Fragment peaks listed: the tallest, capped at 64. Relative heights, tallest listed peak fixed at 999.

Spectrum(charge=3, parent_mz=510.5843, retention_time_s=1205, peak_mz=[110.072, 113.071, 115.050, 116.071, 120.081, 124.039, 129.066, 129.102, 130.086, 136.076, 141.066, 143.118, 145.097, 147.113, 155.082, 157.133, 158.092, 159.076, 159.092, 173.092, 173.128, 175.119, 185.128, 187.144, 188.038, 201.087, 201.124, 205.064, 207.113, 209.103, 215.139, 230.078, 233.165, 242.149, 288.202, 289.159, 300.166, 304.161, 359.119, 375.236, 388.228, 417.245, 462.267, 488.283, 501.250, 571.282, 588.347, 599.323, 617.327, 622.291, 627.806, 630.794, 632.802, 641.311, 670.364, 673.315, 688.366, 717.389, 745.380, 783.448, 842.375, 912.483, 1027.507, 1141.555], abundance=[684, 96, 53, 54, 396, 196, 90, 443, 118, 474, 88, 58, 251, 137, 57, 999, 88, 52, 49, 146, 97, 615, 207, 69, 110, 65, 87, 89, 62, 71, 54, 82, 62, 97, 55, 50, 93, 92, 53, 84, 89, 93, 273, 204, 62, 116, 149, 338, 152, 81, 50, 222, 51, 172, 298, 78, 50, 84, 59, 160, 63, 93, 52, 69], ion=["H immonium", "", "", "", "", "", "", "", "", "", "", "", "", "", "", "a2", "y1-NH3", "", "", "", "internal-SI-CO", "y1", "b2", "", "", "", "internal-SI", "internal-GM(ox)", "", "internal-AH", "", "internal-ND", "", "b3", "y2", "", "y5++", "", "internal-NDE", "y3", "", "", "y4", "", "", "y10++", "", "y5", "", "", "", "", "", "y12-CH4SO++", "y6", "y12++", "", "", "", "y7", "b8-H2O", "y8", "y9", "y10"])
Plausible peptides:
1) ALGM(ox)NDELAHSSIR (near certain)
Mass error: +0.4 ppm
Explained intensity: 52%
Bonds covered: 12 of 13
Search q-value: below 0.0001
Precursor neutral mass: 1528.731 Da
Order not fixed by the main ion series: A1-L2

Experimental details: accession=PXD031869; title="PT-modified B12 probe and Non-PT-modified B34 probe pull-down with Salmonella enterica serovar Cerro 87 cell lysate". The sample was taken from Salmonella enterica subsp. enterica serovar Cerro. Cleavage enzyme: trypsin. Acquisition was done on Q Exactive.